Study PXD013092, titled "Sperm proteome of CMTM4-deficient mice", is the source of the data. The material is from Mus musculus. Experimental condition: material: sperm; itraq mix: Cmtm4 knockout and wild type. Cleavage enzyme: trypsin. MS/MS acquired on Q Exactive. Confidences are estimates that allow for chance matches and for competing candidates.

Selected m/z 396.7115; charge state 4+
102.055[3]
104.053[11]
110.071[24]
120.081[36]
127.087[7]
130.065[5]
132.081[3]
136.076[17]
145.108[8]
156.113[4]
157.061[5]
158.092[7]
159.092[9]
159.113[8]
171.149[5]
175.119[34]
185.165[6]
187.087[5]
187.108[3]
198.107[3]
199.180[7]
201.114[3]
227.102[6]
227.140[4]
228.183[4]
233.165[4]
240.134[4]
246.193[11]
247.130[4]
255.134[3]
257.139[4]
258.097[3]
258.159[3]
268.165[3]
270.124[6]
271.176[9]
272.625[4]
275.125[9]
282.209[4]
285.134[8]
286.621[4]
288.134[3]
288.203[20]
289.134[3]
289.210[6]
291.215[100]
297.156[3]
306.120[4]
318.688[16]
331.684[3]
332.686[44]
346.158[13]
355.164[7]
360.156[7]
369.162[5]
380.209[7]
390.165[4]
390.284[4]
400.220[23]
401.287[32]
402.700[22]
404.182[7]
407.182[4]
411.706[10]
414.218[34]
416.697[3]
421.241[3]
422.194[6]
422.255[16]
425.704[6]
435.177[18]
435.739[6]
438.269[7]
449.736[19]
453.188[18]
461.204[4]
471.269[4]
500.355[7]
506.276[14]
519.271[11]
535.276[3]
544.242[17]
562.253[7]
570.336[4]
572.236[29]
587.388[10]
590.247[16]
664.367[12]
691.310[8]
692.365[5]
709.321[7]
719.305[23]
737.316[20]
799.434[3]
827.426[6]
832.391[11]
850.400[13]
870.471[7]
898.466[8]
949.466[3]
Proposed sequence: EWHHFLVVNMK(+144.10), 99%
Modified residues: an iTRAQ 4-plex tag on K11 | Calculated monoisotopic mass: 1582.8200 Da | Bond coverage: 7 of 10 | Precursor neutral mass: 1582.817 Da | Order not fixed by the main ion series: E1-H3, V8-N9
Fragment ions: 291.215 is y1; 422.255 is y2; 453.188 is b3; 590.247 is b4; 737.316 is b5; 369.162 is b5++; 850.400 is b6; 425.704 is b6++; 949.466 is b7; 519.271 is y3-NH3; 435.177 is b3-H2O; 572.236 is b4-H2O; 286.621 is b4-H2O++; 719.305 is b5-H2O; 360.156 is b5-H2O++; 832.391 is b6-H2O; 416.697 is b6-H2O++; 102.055 is a1; 288.134 is a2; 562.253 is a4; 709.321 is a5; 422.194 is int HHF; 461.204 is int WHH; 535.276 is int HHFL; 104.053 is immonium M; 110.071 is immonium H; 120.081 is immonium F; 159.092 is immonium W; 145.108 is tag ion